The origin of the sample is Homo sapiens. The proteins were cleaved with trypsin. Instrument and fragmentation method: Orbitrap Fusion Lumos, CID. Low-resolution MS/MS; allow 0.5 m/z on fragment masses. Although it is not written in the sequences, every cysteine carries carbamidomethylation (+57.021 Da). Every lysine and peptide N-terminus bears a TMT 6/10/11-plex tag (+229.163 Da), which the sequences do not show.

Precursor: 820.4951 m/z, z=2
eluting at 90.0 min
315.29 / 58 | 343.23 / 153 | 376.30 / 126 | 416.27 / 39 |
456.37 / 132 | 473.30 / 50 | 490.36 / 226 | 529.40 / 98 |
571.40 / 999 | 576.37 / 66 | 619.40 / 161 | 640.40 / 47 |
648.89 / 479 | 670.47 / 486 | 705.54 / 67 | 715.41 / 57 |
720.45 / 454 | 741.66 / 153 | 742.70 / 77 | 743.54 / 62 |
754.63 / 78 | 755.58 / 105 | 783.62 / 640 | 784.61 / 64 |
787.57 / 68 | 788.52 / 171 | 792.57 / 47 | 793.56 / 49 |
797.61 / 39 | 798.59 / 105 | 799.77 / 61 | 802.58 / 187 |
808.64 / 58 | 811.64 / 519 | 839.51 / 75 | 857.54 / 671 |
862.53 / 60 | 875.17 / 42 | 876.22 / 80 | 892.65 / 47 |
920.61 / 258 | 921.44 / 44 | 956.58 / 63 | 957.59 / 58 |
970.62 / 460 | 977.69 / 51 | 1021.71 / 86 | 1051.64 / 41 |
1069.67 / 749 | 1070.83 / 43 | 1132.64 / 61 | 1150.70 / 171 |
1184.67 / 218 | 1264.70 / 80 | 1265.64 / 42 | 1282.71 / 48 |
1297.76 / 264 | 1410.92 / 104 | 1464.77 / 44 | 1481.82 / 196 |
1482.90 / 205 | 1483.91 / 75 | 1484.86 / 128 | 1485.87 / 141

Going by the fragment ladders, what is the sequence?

Precursor at m/z 820.4951 and 2+, hence neutral mass 1638.976 Da.

y ladder, starting at 19.018 for water plus a proton, read from the C-terminus:
y1 376.30: +357.28 = K(+229.16)
y2 490.36: +114.06 = N
y3 619.40: +129.04 = E
y4 720.45: +101.05 = T
y5 857.54: +137.09 = H
y6 970.62: +113.08 = L/I
y7 1069.67: +99.05 = V
y8 1184.67: +115.00 = D
y9 1297.76: +113.09 = L/I
Last y ion to MH+: 342.22 = L/I with the terminal +229.16

The b ladder begins at 1.007 (a proton) and is read from the N-terminus:
b1 343.23: +342.22 = L/I with the terminal +229.16
b2 456.37: +113.14 = L/I
b3 571.40: +115.03 = D
b4 670.47: +99.07 = V
b5 783.62: +113.15 = L/I
b6 920.61: +136.99 = H
b7 1021.71: +101.10 = T
b8 1150.70: +128.99 = E
b9 1264.70: +114.00 = N
From the end of the b ladder to the whole peptide (MH+, less water): 357.27 = K(+229.16)

LLDVIHTENK, calculated mass 1638.971 Da, is the peptide that was matched. The ladders do not distinguish L from I.

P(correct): 99%
Fragment assignments: {"315.29": "a1", "343.23": "b1", "376.30": "y1", "456.37": "b2", "473.30": "y2-17", "490.36": "y2", "571.40": "b3", "619.40": "y3", "640.40": "y9-18^2+", "670.47": "b4", "720.45": "y4", "755.58": "a5", "783.62": "b5", "784.61": "b5 iso1", "811.64": "prec-18^2+", "839.51": "y5-18", "857.54": "y5", "892.65": "a6", "920.61": "b6", "921.44": "b6 iso1", "970.62": "y6", "1021.71": "b7", "1051.64": "y7-18", "1069.67": "y7", "1070.83": "y7 iso1", "1132.64": "b8-18", "1150.70": "b8", "1184.67": "y8", "1264.70": "b9", "1265.64": "b9 iso1", "1297.76": "y9"}